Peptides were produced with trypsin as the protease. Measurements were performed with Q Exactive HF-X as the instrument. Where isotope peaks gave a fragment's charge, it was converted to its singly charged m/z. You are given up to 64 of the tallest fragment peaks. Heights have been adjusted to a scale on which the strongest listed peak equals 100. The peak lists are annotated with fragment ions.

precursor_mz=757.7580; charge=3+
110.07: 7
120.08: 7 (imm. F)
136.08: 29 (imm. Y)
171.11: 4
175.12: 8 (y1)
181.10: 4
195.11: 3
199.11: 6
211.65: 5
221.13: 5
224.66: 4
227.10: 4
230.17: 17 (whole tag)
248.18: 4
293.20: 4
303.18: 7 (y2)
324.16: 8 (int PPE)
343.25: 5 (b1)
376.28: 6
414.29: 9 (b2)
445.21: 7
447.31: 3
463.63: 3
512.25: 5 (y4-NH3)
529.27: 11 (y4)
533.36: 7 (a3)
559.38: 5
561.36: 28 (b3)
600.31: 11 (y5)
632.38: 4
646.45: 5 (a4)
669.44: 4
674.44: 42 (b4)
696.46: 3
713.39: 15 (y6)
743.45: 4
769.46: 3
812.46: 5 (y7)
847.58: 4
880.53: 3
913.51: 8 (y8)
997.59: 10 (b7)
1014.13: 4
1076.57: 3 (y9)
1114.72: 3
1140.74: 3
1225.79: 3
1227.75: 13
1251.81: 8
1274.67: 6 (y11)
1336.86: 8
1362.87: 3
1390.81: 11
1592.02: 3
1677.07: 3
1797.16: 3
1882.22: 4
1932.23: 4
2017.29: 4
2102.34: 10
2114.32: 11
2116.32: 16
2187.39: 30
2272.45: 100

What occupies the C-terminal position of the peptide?
Arginine, written R.

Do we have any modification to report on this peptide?
The answer is yes: a TMT 6/10/11-plex tag on the N-terminus.

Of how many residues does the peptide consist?
18 residues.

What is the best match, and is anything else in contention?
[+229.1629]-LAFLPPEPTYTVLAPEQR (confidence 99%)

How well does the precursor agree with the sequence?
The m/z calculates to 757.7577, so the error is +0.4 ppm.